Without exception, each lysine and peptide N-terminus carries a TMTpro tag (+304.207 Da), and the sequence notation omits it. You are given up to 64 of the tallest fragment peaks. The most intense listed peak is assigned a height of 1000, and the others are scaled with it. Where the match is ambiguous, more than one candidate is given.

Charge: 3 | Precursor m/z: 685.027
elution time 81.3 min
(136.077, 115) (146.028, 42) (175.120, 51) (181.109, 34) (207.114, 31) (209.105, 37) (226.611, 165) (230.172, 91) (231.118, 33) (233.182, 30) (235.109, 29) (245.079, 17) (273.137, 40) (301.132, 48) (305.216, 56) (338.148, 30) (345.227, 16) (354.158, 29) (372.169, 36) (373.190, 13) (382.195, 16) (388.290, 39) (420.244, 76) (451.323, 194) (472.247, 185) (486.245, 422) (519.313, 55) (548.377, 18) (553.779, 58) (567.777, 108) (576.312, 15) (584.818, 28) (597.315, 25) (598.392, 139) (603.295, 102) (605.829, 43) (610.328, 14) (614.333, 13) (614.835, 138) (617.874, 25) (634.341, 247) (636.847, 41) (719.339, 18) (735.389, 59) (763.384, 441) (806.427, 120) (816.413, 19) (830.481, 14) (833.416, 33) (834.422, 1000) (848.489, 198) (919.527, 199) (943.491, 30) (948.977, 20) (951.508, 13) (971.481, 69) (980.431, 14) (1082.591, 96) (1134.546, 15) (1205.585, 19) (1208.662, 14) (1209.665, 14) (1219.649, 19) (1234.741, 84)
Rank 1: DVDEAHYAYSFK, near certain
Calculated mass: 2052.0450 Da
Share of listed intensity explained: 77%
Cleavages seen: 10 of 11
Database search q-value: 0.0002
Protein: Transcription elongation factor SPT6 (Supt6h, Q62383)
Measured neutral mass: 2052.059 Da
Peak labels:
(136.077, 115) [imm. Y] (146.028, 42) [unknown] (175.120, 51) [unknown] (181.109, 34) [int. AH-CO] (207.114, 31) [int. YA-CO] (209.105, 37) [int. AH] (226.611, 165) [unknown] (230.172, 91) [unknown] (231.118, 33) [unknown] (233.182, 30) [unknown] (235.109, 29) [int. YA] (245.079, 17) [int. DE] (273.137, 40) [int. HY-CO] (301.132, 48) [int. HY] (305.216, 56) [intact tag] (338.148, 30) [int. EAH] (345.227, 16) [unknown] (354.158, 29) [unknown] (372.169, 36) [int. AHY] (373.190, 13) [unknown] (382.195, 16) [unknown] (388.290, 39) [unknown] (420.244, 76) [b1] (451.323, 194) [y1] (472.247, 185) [unknown] (486.245, 422) [b6²⁺] (519.313, 55) [b2] (548.377, 18) [unknown] (553.779, 58) [unknown] (567.777, 108) [b7²⁺] (576.312, 15) [unknown] (584.818, 28) [unknown] (597.315, 25) [unknown] (598.392, 139) [y2] (603.295, 102) [b8²⁺] (605.829, 43) [unknown] (610.328, 14) [y7²⁺] (614.333, 13) [unknown] (614.835, 138) [unknown] (617.874, 25) [unknown] (634.341, 247) [b3] (636.847, 41) [y8-H2O²⁺] (719.339, 18) [b10-H2O²⁺] (735.389, 59) [a4] (763.384, 441) [b4] (806.427, 120) [a5] (816.413, 19) [b5-H2O] (830.481, 14) [y4-H2O] (833.416, 33) [unknown] (834.422, 1000) [b5] (848.489, 198) [y4] (919.527, 199) [y5] (943.491, 30) [a6] (948.977, 20) [unknown] (951.508, 13) [unknown] (971.481, 69) [b6] (980.431, 14) [unknown] (1082.591, 96) [y6] (1134.546, 15) [b7] (1205.585, 19) [b8] (1208.662, 14) [unknown] (1209.665, 14) [unknown] (1219.649, 19) [y7] (1234.741, 84) [unknown]

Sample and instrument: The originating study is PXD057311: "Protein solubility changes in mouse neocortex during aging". Organism of origin: Mus musculus. The study examines how protein solubility changes in mouse neocortex during aging, profiling the insoluble proteome (insolubilome) as a readout of proteostasis. Neocortex tissue fractions from mice of different ages were labelled with 18-plex TMT, pooled and fractionated, so every run contains all conditions. Recorded for this sample: run type: fraction series; material: neocortex; fraction: basic pH fraction 64. Protein digestion was performed with trypsin. Instrument: Orbitrap Exploris 480 (fragmentation by HCD).